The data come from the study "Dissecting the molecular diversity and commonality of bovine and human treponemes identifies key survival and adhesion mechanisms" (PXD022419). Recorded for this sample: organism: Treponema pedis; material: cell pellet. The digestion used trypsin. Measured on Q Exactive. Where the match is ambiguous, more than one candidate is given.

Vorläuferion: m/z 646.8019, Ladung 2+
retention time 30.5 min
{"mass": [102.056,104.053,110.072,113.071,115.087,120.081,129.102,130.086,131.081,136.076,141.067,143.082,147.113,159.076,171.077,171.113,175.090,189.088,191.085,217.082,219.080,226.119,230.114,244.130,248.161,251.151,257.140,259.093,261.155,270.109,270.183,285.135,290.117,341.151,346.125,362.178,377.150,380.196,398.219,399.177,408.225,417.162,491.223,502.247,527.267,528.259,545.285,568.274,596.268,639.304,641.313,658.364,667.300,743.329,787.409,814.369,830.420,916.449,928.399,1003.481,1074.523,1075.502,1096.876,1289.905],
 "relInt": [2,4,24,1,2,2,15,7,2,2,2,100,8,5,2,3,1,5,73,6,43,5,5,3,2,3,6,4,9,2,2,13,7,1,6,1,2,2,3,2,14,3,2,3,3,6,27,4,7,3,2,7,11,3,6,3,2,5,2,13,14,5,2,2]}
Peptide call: SMASEEIHFNK
Match probability: 99%
Not ruled out: -
PTMs: none
Precursor error: +2.0 ppm
Share of listed intensity explained: 66%
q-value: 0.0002
Protein: (Fe-S)-binding protein (TPE_1245, S5ZU81)
Assigned peaks: [(147.113, "y1+"), (261.155, "y2+"), (408.225, "y3+"), (545.285, "y4+"), (658.364, "y5+"), (787.409, "y6+"), (916.449, "y7+"), (1003.481, "y8+"), (502.247, "y8++"), (1074.523, "y9+"), (219.080, "b2+"), (290.117, "b3+"), (377.150, "b4+"), (129.102, "y1-H2O+"), (130.086, "y1-NH3+"), (244.130, "y2-NH3+"), (528.259, "y4-NH3+"), (191.085, "a2+"), (131.081, "AS-CO internal"), (141.067, "AS-H2O internal"), (159.076, "AS internal"), (189.088, "SE-CO internal"), (217.082, "SE internal"), (251.151, "IH internal"), (257.140, "HF-CO internal"), (259.093, "EE internal"), (285.135, "HF internal"), (346.125, "SEE internal"), (380.196, "EIH internal"), (398.219, "IHF internal"), (399.177, "HFN internal"), (417.162, "ASEE internal"), (102.056, "immonium E"), (104.053, "immonium M"), (110.072, "immonium H"), (120.081, "immonium F")]